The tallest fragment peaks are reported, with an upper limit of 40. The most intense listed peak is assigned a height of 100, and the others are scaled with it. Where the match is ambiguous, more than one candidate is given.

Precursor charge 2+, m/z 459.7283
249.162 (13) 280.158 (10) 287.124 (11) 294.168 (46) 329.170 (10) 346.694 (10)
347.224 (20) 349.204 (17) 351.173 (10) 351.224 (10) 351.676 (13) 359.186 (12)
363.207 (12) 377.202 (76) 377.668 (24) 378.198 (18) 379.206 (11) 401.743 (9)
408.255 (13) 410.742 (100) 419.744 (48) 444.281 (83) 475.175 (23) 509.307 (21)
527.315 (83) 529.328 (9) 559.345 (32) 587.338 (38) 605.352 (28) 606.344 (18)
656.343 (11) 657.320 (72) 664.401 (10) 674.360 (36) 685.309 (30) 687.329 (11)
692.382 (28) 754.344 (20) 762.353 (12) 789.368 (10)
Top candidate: RHT(+79.97)PLSK (99%)
Chemical formula: C36H64N13O13P; Monoisotopic mass: 917.4484 Da; Precursor mass error: -6.9 ppm; Intensity explained: 62%; Stretches of unproven order: S6-K7
Fragment matches: 347.224 is y3, 444.281 is y4, 762.353 is y6, 294.168 is b2, 475.175 is b3, 685.309 is b5, 527.315 is y5-H3PO4, 377.202 is b3-H3PO4, 587.338 is b5-H3PO4, 674.360 is b6-H3PO4, 754.344 is b6-H2O, 377.668 is b6-H2O++, 657.320 is a5, 410.742 is parent-H3PO4++

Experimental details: The analysed material came from Homo sapiens. Protein digestion was performed with trypsin. MS/MS acquired on autoflex.